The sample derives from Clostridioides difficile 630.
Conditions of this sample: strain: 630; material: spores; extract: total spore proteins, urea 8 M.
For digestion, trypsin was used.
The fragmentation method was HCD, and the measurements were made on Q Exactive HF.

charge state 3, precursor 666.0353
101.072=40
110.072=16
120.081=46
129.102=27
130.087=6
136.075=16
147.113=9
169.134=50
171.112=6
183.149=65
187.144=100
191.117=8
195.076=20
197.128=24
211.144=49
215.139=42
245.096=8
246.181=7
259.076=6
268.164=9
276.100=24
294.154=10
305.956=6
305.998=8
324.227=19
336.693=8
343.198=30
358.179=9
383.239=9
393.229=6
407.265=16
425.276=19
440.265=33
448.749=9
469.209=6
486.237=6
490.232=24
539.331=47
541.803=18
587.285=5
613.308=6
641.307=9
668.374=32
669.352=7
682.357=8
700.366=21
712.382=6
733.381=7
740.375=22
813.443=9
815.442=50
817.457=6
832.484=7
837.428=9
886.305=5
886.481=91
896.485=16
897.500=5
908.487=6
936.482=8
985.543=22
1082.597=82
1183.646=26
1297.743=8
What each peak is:
- y1, 147.113
- y2, 246.181
- y3, 383.239
- y4, 440.265
- y5, 539.331
- y6, 668.374
- y7, 815.442
- y8, 886.481
- y9, 985.543
- y10, 1082.597
- y10 2+, 541.803
- y11, 1183.646
- b2, 215.139
- b3, 343.198
- b4, 490.232
- b5, 587.285
- b6, 700.366
- b7, 813.443
- y1-H2O, 129.102
- y1-NH3, 130.087
- b2-H2O, 197.128
- b6-H2O, 682.357
- b8-H2O, 896.485
- a2, 187.144
- int VA, 171.112
- int PI-CO, 183.149
- int PI, 211.144
- int M(ox)P, 245.096
- int PVA, 268.164
- int QM(ox), 276.100
- int VGH, 294.154
- int PII, 324.227
- int M(ox)PI, 358.179
- int PIIT, 425.276
- int LQM(ox)P, 486.237
- immonium Q, 101.072
- immonium H, 110.072
- immonium F, 120.081
Sequence: TLQM(ox)PIITPVAFEVGHVK [very strong]
Modified residues: oxidation on M4 | Molecular formula: C92H150N22O25S | Theoretical neutral mass: 1995.0863 Da | Error: -1.1 ppm | Explained intensity: 80% | Bonds covered: 16 of 17 | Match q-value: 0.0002 | Protein's organism: Clostridioides difficile | Measured neutral mass: 1995.084 Da